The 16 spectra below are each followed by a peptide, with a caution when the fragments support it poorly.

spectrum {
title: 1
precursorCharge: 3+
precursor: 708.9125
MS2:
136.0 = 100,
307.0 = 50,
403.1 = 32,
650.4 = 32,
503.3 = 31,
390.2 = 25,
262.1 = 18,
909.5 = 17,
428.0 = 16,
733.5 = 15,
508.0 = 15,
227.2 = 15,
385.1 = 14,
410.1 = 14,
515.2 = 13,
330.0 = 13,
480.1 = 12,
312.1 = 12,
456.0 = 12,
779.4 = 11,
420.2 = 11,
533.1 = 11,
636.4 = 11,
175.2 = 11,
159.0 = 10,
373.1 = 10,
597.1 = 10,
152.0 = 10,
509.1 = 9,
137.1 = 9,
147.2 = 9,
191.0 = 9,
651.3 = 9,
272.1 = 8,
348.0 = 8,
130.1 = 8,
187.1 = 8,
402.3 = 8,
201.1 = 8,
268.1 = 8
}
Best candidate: no peptide assigned
Observed mass: 2123.716 Da

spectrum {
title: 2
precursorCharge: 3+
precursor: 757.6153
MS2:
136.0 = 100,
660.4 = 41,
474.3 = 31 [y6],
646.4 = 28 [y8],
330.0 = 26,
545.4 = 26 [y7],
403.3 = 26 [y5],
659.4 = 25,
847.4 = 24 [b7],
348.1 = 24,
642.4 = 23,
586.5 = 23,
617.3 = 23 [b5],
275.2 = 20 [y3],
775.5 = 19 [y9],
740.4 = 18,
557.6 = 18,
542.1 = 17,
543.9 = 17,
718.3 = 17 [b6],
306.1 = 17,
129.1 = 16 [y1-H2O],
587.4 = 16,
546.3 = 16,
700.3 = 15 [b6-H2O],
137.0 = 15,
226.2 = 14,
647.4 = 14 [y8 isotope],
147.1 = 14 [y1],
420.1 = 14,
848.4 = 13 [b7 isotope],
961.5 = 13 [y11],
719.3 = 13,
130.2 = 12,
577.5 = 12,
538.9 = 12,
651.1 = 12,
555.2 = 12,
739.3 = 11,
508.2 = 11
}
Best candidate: SDREETES[Phospho]S[Phospho]EGEETAAGAGAK - 0.90
Matched intensity: 37%; From protein: Ceramide synthase 2 (Cers2, Q924Z4); Observed mass: 2269.824 Da

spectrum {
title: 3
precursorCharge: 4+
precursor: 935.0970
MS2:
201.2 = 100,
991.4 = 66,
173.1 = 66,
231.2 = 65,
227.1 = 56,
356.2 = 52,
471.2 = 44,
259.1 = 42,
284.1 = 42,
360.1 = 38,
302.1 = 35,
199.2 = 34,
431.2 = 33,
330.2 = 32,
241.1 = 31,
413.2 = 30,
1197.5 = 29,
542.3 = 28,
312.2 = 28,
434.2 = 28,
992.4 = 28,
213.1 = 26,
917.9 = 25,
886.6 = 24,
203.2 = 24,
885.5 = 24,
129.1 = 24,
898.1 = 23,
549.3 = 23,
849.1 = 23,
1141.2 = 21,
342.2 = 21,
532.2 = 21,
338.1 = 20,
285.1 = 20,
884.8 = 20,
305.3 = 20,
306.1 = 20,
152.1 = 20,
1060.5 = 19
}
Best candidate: no confident match
Observed mass: 3736.359 Da

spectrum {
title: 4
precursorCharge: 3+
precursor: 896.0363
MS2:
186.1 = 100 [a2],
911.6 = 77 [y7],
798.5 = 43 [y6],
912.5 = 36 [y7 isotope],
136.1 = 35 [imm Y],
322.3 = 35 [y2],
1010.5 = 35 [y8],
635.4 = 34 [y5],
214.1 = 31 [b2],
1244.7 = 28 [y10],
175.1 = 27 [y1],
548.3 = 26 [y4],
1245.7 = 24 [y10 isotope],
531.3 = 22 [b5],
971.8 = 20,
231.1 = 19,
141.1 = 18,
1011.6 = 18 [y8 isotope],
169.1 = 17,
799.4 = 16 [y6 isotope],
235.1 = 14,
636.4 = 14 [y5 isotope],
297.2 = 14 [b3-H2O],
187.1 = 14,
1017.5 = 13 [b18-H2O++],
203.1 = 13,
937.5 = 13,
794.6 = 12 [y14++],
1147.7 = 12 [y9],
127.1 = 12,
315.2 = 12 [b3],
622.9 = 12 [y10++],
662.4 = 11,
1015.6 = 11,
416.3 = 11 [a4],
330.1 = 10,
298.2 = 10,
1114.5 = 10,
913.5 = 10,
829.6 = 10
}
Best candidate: NVTESS[Phospho]SFS[Phospho]GGDNPHVLYSPEFR - 0.20; alternatively NVTES[Phospho]SSFS[Phospho]GGDNPHVLYSPEFR - 0.20; alternatively NVTESSS[Phospho]FS[Phospho]GGDNPHVLYSPEFR - 0.15; alternatively NVTES[Phospho]SS[Phospho]FSGGDNPHVLYSPEFR - 0.15; alternatively another sequence or form - 0.30
The fragments leave the site open.
Observed mass: 2685.087 Da

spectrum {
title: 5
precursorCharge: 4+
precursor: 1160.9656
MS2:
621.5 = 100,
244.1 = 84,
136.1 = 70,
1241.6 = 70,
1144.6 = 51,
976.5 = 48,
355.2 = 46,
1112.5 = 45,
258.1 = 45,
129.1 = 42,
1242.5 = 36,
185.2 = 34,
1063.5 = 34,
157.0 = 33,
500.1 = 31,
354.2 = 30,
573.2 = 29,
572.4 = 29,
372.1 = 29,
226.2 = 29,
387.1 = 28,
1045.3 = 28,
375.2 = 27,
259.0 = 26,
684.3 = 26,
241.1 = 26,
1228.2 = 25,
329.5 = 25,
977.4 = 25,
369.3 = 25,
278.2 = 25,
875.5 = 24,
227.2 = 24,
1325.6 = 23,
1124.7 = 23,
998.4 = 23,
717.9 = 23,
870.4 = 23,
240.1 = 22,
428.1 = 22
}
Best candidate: no reliable match
Observed mass: 4639.833 Da

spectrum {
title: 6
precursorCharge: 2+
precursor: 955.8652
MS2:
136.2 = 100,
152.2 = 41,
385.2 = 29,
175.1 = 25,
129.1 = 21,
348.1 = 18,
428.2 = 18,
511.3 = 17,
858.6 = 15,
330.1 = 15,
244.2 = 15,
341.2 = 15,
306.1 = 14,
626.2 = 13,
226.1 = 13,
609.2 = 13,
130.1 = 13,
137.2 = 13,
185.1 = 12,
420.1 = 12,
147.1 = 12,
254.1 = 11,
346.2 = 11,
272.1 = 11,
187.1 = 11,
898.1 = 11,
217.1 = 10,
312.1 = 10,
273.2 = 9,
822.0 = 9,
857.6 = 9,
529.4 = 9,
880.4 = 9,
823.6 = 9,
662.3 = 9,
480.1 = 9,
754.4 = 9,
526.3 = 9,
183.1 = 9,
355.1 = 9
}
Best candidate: no peptide assigned
Observed mass: 1909.716 Da

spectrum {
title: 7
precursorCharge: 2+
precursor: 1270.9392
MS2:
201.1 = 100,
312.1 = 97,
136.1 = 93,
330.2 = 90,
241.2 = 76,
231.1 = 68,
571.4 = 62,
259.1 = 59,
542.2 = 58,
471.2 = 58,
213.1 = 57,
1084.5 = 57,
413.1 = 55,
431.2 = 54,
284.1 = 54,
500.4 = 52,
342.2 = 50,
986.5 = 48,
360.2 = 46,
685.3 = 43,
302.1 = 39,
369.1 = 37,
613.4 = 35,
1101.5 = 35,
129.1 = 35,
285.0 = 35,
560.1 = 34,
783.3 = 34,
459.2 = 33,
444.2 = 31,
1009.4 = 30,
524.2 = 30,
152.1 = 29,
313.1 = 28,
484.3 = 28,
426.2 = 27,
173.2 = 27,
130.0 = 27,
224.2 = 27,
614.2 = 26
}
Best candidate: unassigned
Observed mass: 2539.864 Da

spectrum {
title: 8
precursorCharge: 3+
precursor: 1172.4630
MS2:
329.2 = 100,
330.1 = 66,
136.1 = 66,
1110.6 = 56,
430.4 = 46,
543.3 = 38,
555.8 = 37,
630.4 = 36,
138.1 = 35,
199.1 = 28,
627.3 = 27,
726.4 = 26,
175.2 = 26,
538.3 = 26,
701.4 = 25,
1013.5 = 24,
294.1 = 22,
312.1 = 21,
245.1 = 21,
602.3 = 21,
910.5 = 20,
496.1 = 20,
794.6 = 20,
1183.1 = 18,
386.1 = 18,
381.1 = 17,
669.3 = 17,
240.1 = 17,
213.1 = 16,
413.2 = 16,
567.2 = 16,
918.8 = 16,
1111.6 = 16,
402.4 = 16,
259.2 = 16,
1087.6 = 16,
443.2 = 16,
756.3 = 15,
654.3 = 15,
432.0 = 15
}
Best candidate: unassigned
Observed mass: 3514.367 Da

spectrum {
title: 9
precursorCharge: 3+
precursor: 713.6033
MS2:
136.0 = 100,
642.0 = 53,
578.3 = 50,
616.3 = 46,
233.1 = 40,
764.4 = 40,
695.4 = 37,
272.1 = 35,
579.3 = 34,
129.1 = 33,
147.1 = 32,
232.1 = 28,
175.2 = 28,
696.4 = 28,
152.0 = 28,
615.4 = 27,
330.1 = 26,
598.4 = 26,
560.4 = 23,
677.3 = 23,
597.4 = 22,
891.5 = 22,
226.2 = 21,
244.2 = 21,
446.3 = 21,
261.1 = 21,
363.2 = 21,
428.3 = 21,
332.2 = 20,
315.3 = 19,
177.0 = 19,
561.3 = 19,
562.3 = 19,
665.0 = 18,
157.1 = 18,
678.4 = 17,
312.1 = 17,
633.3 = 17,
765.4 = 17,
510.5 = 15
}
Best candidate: unidentified
Observed mass: 2137.788 Da

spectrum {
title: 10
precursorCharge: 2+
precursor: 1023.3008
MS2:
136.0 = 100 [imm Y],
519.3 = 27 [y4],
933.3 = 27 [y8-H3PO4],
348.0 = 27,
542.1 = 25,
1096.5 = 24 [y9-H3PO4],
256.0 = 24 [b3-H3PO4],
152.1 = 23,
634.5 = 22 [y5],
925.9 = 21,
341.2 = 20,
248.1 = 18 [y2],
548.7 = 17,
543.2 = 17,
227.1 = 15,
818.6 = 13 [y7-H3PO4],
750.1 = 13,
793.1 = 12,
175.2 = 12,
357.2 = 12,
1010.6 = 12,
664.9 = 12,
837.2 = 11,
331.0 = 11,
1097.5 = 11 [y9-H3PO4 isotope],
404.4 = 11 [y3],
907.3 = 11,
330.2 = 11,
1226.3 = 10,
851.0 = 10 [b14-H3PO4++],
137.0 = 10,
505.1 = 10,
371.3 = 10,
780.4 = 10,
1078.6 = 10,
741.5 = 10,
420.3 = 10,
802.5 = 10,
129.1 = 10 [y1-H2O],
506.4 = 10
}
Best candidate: DAS[Phospho]S[Phospho]DSEYDS[Phospho]DDDRTK - 0.60; alternatively DAS[Phospho]SDS[Phospho]EYDS[Phospho]DDDRTK - 0.25; alternatively DASS[Phospho]DS[Phospho]EYDS[Phospho]DDDRTK - 0.15
The fragments leave the site open.
From protein: Eukaryotic translation initiation factor 5B (Eif5b, Q05D44); Observed mass: 2044.587 Da

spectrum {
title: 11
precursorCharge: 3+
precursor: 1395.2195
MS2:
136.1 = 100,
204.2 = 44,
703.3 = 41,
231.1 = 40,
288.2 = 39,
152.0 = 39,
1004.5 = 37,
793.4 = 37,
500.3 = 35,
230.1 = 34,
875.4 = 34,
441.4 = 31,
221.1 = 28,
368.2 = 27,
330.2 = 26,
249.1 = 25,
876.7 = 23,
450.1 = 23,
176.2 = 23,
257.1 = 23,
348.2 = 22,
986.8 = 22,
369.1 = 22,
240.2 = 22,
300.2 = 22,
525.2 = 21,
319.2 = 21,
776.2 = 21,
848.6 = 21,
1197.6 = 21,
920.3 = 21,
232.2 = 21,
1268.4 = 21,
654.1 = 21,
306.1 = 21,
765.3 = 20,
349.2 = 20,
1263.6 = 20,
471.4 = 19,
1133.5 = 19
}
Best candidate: no peptide assigned
Observed mass: 4182.637 Da

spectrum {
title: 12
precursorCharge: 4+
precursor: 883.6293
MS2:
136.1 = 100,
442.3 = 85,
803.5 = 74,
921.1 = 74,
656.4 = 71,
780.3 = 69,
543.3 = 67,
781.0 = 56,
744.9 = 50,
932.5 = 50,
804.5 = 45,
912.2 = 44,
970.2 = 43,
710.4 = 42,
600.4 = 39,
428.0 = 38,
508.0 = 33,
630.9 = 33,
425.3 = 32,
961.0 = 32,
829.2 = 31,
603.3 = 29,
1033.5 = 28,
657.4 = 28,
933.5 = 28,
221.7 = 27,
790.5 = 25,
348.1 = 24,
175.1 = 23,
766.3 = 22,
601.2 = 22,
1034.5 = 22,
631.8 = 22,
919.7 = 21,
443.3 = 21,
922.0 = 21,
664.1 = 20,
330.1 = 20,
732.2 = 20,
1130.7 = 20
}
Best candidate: no confident match
Observed mass: 3530.488 Da

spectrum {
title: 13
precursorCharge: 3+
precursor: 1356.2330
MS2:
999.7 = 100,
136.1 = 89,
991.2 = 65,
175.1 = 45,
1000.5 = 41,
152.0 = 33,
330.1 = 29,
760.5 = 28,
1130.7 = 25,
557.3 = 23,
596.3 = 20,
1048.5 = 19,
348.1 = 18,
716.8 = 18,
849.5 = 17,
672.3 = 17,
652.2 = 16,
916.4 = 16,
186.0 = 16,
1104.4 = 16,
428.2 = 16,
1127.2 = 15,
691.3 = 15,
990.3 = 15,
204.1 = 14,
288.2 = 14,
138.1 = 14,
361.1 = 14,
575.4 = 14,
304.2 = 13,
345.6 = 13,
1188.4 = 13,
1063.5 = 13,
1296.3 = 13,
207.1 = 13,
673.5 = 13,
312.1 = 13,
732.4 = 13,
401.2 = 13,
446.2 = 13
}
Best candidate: none found
Observed mass: 4065.677 Da

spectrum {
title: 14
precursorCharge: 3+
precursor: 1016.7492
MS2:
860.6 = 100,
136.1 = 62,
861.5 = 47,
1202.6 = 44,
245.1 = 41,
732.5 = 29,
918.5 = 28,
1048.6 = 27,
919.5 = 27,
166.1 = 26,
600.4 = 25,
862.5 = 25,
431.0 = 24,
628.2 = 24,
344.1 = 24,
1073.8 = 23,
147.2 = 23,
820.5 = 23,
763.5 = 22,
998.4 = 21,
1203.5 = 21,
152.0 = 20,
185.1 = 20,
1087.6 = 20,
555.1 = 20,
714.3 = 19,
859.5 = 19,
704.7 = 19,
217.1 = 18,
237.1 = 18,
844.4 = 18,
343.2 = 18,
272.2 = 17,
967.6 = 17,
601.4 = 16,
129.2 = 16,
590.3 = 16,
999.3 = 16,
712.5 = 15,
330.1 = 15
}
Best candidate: no peptide assigned
Observed mass: 3047.226 Da

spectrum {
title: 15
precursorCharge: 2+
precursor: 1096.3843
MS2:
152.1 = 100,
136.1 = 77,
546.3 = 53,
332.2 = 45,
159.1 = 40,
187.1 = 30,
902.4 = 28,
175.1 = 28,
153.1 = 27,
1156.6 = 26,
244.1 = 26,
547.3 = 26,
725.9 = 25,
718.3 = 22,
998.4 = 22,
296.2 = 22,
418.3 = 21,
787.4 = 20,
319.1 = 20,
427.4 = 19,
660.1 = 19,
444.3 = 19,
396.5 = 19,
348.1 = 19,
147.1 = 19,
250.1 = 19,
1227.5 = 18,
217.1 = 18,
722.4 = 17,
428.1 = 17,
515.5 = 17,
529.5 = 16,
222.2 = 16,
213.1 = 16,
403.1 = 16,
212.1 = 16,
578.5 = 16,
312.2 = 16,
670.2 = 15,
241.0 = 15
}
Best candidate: not identified
Observed mass: 2190.754 Da

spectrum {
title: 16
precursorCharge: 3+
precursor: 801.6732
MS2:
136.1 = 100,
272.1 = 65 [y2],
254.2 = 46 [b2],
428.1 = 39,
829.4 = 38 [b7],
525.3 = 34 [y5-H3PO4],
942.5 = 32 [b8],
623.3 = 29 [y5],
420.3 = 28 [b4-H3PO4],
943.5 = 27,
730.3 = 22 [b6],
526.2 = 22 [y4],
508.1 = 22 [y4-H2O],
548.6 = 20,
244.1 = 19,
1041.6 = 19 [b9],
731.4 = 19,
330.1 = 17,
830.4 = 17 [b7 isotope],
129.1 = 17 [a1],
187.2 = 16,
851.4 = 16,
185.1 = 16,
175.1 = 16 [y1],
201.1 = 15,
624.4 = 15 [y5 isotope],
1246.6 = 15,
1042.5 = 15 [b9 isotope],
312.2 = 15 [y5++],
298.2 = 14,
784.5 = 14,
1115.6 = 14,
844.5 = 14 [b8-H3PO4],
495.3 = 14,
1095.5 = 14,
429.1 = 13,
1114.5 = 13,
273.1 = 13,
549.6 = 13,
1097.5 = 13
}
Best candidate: RPPS[Phospho]PDVIVLS[Phospho]DSEQPSS[Phospho]PR - 0.50; alternatively RPPS[Phospho]PDVIVLSDS[Phospho]EQPSS[Phospho]PR - 0.40
The fragments leave the site open.
From protein: Transcriptional repressor p66 alpha (Gatad2a, Q8CHY6); Observed mass: 2401.998 Da

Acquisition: The biological material was derived from Mus musculus. Source instrument: Orbitrap Fusion Lumos. Fragment m/z values are accurate only to about 0.5.